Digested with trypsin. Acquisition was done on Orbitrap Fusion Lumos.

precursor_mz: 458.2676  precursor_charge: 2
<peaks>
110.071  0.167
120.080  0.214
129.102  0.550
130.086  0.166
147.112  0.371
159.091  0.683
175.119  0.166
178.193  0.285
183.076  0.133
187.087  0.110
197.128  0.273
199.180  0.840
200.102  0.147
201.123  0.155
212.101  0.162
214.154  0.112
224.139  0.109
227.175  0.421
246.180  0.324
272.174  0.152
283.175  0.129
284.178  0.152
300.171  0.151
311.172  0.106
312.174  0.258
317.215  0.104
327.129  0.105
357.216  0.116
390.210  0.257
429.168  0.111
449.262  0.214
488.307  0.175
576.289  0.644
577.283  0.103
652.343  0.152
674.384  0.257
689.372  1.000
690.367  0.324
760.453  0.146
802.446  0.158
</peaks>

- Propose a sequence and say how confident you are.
  QLWLEVK (prob. 0.95)

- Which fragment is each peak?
  y1-H2O: 129.102
y1-NH3: 130.086
y1: 147.112
Imm-W: 159.091
a2: 214.154
b2-H2O: 224.139
y2: 246.180
y3-H2O: 357.216
p-H2O++: 449.262
y4: 488.307
b5-H2O: 652.343
y5: 674.384